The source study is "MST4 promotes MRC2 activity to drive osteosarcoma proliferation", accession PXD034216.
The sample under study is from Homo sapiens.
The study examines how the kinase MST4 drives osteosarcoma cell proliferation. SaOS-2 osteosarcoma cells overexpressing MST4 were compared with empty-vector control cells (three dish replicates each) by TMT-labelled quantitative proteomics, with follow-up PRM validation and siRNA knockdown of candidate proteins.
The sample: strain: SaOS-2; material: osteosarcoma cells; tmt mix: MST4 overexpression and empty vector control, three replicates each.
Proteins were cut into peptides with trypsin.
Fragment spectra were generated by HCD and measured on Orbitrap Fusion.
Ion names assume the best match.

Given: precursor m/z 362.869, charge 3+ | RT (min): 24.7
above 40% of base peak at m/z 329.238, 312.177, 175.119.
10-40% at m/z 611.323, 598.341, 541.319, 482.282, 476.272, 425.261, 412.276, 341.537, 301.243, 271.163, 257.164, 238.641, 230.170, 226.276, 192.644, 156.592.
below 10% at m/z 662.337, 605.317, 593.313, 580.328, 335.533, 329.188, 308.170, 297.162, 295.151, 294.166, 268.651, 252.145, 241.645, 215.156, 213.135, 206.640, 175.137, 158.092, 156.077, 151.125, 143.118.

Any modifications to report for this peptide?
Yes, as follows: a TMT 6/10/11-plex tag on the N-terminus and oxidation on M2.

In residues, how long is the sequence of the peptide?
The peptide is 7 residues long.

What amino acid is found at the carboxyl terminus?
R, arginine.

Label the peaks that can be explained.
- 175.119: y1 +R
- 312.177: y2 +H
- 156.592: y2++
- 425.261: y3 +L
- 213.135: y3++
- 482.282: y4 +G
- 241.645: y4++
- 611.323: y5 +E
- 329.238: b1 +(tmt)-V
- 476.272: b2 +M(ox)
- 605.317: b3 +E
- 662.337: b4 +G
- 158.092: y1-NH3
- 294.166: y2-H2O
- 295.151: y2-NH3
- 593.313: y5-H2O
- 297.162: y5-H2O++
- 412.276: b2-CH4SO
- 541.319: b3-CH4SO
- 598.341: b4-CH4SO
- 301.243: a1
- 341.537: precursor-CH4SO+++
- 308.170: internal GLH
- 230.170: intact tag

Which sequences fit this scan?
(tmt)-VM(ox)EGLHR (secure, 99%)

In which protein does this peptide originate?
UDP-glucose:glycoprotein glucosyltransferase 1 (UGGT1, Q9NYU2), residues 420 to 426.

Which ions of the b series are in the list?
b1, b2, b3 and b4.

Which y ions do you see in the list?
y1, y2, y3, y4 and y5.

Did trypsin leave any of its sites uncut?
No.